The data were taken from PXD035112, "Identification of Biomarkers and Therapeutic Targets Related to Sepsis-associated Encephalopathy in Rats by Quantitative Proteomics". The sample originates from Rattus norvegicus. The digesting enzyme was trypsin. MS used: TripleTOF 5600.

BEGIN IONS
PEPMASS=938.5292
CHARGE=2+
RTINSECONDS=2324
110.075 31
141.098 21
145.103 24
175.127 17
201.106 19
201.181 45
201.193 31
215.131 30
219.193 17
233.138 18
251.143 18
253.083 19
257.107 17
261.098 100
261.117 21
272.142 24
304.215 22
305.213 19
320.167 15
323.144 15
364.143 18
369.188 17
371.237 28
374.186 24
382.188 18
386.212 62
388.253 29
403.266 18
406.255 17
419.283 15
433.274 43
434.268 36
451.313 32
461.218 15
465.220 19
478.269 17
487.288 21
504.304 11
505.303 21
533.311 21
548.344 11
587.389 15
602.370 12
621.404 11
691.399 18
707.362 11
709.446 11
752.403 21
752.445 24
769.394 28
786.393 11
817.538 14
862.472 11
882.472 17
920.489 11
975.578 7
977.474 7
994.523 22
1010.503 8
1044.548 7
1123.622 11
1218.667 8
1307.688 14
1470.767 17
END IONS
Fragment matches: 371.237 [y3]; 406.255 [b1]; 752.403 [y6]; 769.394 [b4]; 882.472 [b5]; 994.523 [y8]; 1218.667 [y10-H2O]; 1307.688 [y11]; 1470.767 [y12]
Putative peptide: (+304.21)-TYAEILEPFHPVR (prob. 0.90)
Modifications: an iTRAQ 8-plex tag on the N-terminus
Chemical formula: C81[13C]7H134N21[15N]O23
Theoretical neutral mass: 1875.0197 Da
Precursor mass error: +12.8 ppm
Neutral mass: 1875.044 Da
Residues the ladder does not order: A3-E4, L6-E7, P8-H10, P11-R13